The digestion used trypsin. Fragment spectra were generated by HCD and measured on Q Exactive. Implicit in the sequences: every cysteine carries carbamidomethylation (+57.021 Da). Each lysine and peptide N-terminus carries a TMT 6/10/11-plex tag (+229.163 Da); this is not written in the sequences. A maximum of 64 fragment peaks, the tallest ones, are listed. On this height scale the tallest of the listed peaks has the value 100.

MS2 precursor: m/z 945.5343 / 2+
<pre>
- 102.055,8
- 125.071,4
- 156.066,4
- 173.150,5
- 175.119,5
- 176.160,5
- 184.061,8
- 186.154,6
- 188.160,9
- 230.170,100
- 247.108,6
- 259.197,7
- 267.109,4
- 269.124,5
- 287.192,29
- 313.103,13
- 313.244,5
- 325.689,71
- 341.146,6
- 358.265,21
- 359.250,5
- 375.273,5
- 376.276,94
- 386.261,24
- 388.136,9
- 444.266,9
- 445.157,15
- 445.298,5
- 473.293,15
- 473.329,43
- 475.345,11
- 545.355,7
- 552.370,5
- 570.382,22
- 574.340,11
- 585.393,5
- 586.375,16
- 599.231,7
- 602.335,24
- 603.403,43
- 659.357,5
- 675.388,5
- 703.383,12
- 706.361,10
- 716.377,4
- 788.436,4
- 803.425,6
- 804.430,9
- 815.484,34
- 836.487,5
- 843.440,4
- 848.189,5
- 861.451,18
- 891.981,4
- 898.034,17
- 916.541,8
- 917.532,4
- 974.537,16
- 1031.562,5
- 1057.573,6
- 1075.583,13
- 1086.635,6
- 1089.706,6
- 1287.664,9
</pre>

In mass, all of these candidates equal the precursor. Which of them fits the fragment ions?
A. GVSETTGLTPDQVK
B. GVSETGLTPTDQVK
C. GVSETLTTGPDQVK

A
Matched fragment ions of the b and y series: 15 for A, 11 for B and 12 for C.

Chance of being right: 99%
Peak assignments: 102.055 immonium E | 230.170 cleaved tag | 259.197 a1+ | 287.192 b1+ | 341.146 internal PDQ | 358.265 a2+ | 359.250 y1-NH3+ | 376.276 y1+ | 386.261 b2+ | 445.298 a3+ | 473.293 b3+ | 475.345 y2+ | 574.340 a4+ | 585.393 y3-H2O+ | 586.375 y3-NH3+ | 602.335 b4+ | 603.403 y3+ | 675.388 a5+ | 703.383 b5+ | 804.430 b6+ | 815.484 y5+ | 843.440 b7-H2O+ | 861.451 b7+ | 974.537 b8+ | 1057.573 b9-H2O+ | 1075.583 b9+ | 1086.635 y8+ | 1287.664 b11+